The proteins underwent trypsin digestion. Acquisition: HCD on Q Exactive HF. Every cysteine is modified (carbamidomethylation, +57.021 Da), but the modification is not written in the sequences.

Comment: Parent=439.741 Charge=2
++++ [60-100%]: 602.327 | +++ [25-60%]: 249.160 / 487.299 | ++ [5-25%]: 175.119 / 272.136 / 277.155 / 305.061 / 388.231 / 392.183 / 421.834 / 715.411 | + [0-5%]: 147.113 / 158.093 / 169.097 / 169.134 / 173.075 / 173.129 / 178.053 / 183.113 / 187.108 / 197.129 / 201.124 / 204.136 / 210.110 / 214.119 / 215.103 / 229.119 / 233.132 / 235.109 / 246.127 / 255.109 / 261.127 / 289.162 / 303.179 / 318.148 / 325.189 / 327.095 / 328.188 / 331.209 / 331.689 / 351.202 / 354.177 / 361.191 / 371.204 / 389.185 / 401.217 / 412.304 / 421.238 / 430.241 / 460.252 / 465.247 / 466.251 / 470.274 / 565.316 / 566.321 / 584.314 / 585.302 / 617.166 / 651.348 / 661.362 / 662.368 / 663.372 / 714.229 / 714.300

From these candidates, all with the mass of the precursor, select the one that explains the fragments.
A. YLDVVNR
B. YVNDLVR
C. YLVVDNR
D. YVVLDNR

Final answer: A, YLDVVNR. For the b and y ions, the match counts are 8 for A, 2 for B, 5 for C and 3 for D.

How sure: very strong, 99%
Assignments: 158.093 y1-NH3 | 175.119 y1 | 187.108 int DV-CO | 201.124 int LD-CO | 214.119 int VN | 215.103 int DV | 229.119 int LD | 249.160 a2 | 272.136 y2-NH3 | 277.155 b2 | 289.162 y2 | 328.188 int LDV | 371.204 y3-NH3 | 388.231 y3 | 392.183 b3 | 470.274 y4-NH3 | 487.299 y4 | 584.314 y5-H2O | 585.302 y5-NH3 | 602.327 y5 | 715.411 y6